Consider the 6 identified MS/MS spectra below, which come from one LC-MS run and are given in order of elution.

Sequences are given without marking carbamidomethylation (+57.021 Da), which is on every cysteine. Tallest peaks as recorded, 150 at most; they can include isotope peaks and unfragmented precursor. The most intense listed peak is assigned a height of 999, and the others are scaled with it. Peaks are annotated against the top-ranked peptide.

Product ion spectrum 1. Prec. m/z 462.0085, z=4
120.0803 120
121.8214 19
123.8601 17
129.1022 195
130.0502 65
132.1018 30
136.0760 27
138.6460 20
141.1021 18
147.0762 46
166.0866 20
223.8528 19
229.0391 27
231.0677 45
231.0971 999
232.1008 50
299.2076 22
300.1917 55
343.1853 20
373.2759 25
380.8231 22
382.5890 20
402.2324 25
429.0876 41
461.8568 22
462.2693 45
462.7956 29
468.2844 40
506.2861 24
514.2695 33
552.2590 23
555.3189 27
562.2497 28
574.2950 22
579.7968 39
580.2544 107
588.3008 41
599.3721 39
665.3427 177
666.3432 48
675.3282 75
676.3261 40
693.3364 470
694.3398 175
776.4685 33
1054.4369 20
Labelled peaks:
- y1, 132.1018
- y3, 373.2759
- y5, 599.3721
- y5²⁺, 300.1917
- b2²⁺, 129.1022
- b11²⁺, 588.3008
- b10-NH3²⁺, 514.2695
- b11-NH3²⁺, 579.7968
Rank 1: KKGADGVMRTMAPEKLL (probable)
Error: +2.0 ppm
Bond coverage: 5 of 16
From protein: Clathrin coat assembly protein AP180 (SNAP91, O60641)
Protein positions: 149-165
Neutral mass: 1844.005 Da
Order taken from the database: G3-M11, P13-E14, K15-L16

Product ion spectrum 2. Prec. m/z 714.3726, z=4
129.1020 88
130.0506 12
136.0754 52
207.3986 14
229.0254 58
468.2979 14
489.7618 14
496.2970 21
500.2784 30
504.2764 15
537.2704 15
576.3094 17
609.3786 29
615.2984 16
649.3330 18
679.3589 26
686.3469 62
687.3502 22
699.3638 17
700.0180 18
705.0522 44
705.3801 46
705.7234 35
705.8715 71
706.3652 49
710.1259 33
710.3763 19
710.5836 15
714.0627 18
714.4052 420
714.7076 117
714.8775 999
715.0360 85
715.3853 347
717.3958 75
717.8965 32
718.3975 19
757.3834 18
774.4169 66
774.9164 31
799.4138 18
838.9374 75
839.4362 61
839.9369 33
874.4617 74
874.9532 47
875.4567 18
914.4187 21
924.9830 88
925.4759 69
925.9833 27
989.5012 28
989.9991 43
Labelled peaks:
- y4, 500.2784
- y6, 686.3469
- y13²⁺, 717.3958
- y14²⁺, 774.4169
- y15²⁺, 838.9374
- y16²⁺, 874.4617
- y17²⁺, 924.9830
- y18²⁺, 989.5012
- b6-H2O, 609.3786
- imm. Y, 136.0754
- y6+i, 687.3502
- y13²⁺+i, 717.8965
- y13²⁺+2i, 718.3975
- y14²⁺+i, 774.9164
- y15²⁺+i, 839.4362
- y15²⁺+2i, 839.9369
- y18²⁺+i, 989.9991
Rank 1: KEAKGLSYETAENPRPVGQLADRPEV (probable)
Error: -0.3 ppm
Bond coverage: 8 of 25
From protein: Reticulon-1 (RTN1, Q16799)
Protein positions: 361-386
Neutral mass: 2853.461 Da
Order taken from the database: K1-Y8, P14-L20, A21-D22, R23-V26

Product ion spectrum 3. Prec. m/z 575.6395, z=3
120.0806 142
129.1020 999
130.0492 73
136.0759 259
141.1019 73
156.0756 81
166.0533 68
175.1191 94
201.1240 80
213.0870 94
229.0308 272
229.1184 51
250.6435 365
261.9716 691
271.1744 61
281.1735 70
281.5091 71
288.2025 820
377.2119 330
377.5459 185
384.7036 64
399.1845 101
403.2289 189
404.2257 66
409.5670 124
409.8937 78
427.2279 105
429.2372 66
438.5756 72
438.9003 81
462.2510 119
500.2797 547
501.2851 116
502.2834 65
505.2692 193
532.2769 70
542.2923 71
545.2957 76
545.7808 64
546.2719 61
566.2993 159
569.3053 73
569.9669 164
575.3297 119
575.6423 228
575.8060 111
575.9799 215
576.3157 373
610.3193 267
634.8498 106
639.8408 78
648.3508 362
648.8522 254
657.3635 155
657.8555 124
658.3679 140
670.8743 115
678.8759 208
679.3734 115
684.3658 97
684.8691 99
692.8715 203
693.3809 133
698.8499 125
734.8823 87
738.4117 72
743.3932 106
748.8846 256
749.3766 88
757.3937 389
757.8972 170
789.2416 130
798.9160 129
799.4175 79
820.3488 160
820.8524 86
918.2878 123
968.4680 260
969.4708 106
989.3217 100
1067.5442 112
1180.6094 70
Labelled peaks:
- y6, 610.3193
- y7, 738.4117
- y8²⁺, 427.2279
- y9, 968.4680
- y10, 1067.5442
- y11, 1180.6094
- y13²⁺, 698.8499
- y15²⁺, 798.9160
- b5, 545.2957
- y1-H2O, 129.1020
- precursor-NH3³⁺, 569.9669
- precursor³⁺, 575.6423
- imm. F, 120.0806
- precursor³⁺+i, 575.9799
- precursor³⁺+2i, 576.3157
- y15²⁺+i, 799.4175
- y9+i, 969.4708
Rank 1: KSLSELVDDKFGTGTK (probable)
Error: -1.5 ppm
Bond coverage: 8 of 15
From protein: PH and SEC7 domain-containing protein 2 (PSD2, Q9BQI7)
Protein positions: 475-490
Neutral mass: 1723.897 Da
Order taken from the database: S2-L3, S4-E5, F11-K16

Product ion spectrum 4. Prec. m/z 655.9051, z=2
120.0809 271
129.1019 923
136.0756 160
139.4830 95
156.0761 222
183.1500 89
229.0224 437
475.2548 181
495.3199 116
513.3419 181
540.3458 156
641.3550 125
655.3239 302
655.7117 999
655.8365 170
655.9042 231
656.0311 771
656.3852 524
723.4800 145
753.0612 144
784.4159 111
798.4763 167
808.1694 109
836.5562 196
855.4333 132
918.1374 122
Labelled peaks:
- y5, 475.2548
- y8, 798.4763
- b5, 513.3419
- b7, 723.4800
- b8, 836.5562
- b10²⁺, 540.3458
- precursor²⁺, 655.9042
Rank 1: KGLLTPIIKDAAA (probable)
Error: -1.0 ppm
Bond coverage: 4 of 12
From protein: Pyruvate dehydrogenase protein X component, mitochondrial (PDHX, O00330)
Protein positions: 371-383
Neutral mass: 1309.796 Da
Order taken from the database: K1-T5, P6-I7, K9-D10

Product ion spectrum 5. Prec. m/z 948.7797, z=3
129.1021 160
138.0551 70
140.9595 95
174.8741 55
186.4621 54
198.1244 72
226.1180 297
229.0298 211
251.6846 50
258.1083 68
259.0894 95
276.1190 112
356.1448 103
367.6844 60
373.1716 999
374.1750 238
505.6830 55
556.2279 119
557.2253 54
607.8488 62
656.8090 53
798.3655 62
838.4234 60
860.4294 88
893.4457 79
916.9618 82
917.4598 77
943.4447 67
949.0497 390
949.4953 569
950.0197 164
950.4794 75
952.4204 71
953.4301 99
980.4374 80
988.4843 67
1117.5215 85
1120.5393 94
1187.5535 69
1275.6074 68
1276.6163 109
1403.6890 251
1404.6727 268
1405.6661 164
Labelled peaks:
- y2, 276.1190
- y3, 373.1716
- b8, 860.4294
- b10, 988.4843
- b11, 1117.5215
- b13, 1275.6074
- b14, 1403.6890
- y2-H2O, 258.1083
- y2-NH3, 259.0894
- y3-NH3, 356.1448
- b12-NH3, 1187.5535
- b25-NH3²⁺, 1276.6163
- internal QP-CO, 198.1244
- internal QP, 226.1180
- internal PEAEE, 556.2279
- y3+i, 374.1750
Rank 1: KIGTETTEGAESAQPEAEELEATVPQE (probable)
Error: -0.8 ppm
Bond coverage: 7 of 26
From protein: Amphiphysin (AMPH, P49418)
Protein positions: 511-537
Neutral mass: 2843.317 Da
Order taken from the database: K1-E8, G9-A10, S12-A13, P15-V24, Q26-E27

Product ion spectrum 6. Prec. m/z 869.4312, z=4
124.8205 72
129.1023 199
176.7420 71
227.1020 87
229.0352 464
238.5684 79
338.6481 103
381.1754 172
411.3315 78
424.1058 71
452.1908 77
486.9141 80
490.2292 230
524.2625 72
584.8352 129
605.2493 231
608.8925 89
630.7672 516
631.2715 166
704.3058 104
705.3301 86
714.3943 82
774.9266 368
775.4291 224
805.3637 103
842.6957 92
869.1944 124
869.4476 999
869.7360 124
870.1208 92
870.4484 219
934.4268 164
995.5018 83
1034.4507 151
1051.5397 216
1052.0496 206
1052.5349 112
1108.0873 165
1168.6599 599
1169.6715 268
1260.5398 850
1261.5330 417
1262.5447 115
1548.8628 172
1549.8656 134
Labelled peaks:
- y4, 490.2292
- y5, 605.2493
- y6, 704.3058
- y7, 805.3637
- y9, 1034.4507
- y11, 1260.5398
- y11²⁺, 630.7672
- b10, 1168.6599
- b10²⁺, 584.8352
- b14, 1548.8628
- b14²⁺, 774.9266
- b20²⁺, 1051.5397
- b21²⁺, 1108.0873
- y8-NH3²⁺, 452.1908
- internal EP, 227.1020
- internal EPPG, 381.1754
- y11²⁺+i, 631.2715
- b14²⁺+i, 775.4291
- b20²⁺+i, 1052.0496
- b10+i, 1169.6715
- y11+i, 1261.5330
- y11+2i, 1262.5447
- b14+i, 1549.8656
Rank 1: KVNRLLDSLEPPGEPGPSTNIPENDTVDGREE (probable)
Error: +1.3 ppm
Bond coverage: 9 of 31
From protein: Protein TFG (TFG, Q92734)
Protein positions: 115-146
Neutral mass: 3473.696 Da
Order taken from the database: K1-E10, P11-E14, P15-N20, P22-E23, N24-D25, G29-E32

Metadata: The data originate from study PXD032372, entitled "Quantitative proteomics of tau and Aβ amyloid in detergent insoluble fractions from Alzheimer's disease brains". Species sampled: Homo sapiens. Sample details: material: frontal cortex; clinical group: Alzheimer's disease. enzyme=Lys-N. MS2 spectra: HCD, acquired on Orbitrap Eclipse.